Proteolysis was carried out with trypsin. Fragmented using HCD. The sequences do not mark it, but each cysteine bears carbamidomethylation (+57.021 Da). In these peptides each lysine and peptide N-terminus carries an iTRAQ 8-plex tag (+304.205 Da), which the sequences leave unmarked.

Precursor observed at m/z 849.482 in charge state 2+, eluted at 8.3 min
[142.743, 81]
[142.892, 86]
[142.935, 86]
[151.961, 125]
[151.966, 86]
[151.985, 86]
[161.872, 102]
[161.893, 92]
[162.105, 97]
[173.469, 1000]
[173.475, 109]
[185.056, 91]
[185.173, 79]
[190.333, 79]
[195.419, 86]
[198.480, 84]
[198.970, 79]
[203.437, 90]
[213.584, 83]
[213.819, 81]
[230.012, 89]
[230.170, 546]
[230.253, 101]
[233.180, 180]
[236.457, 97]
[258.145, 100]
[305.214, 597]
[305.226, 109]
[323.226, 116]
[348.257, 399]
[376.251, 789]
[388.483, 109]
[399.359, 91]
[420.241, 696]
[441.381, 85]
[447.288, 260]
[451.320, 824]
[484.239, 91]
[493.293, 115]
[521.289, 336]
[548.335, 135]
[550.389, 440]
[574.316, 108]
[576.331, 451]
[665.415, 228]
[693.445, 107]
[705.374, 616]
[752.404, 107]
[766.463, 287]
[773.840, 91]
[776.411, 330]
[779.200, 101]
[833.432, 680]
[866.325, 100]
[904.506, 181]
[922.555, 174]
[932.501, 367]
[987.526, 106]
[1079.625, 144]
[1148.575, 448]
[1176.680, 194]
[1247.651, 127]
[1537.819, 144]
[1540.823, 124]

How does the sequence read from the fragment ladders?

The neutral mass calculated from the precursor m/z 849.482 and charge 2+ is 1696.949 Da.

y ladder, starting at 19.018 for water plus a proton, read from the C-terminus:
y1 451.320: +432.302 = K(+304.21)
y2 550.389: +99.069 = V
y3 665.415: +115.026 = D
y4 766.463: +101.048 = T
y? 922.555: +156.092 = a mass that would fit R, or G + V
Between the last y ion and the whole peptide (MH+): 775.40 = a gap of unknown composition

Stepping through the b ions from the N-terminus, beginning from a proton (1.007):
b1 376.251: +375.244 = A with the terminal +304.21
b2 447.288: +71.037 = A
b3 576.331: +129.043 = E
b4 705.374: +129.043 = E
b5 776.411: +71.037 = A
b6 833.432: +57.021 = G
b7 932.501: +99.069 = V
b9 1148.575: +216.074 = a mass that would fit D + T, or E + S
b10 1247.651: +99.076 = V
Subtracting water and the last b ion from MH+: 432.30 = K(+304.21)

The match is AAEEAGVTDVK (calculated mass 1696.946 Da).

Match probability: 99%
Annotation:
  258.145 int. GVT
  305.214 cleaved tag
  348.257 a1
  376.251 b1
  447.288 b2
  451.320 y1
  548.335 a3
  550.389 y2
  576.331 b3
  665.415 y3
  705.374 b4
  766.463 y4
  776.411 b5
  833.432 b6
  904.506 a7
  922.555 y6
  932.501 b7
  1148.575 b9
  1247.651 b10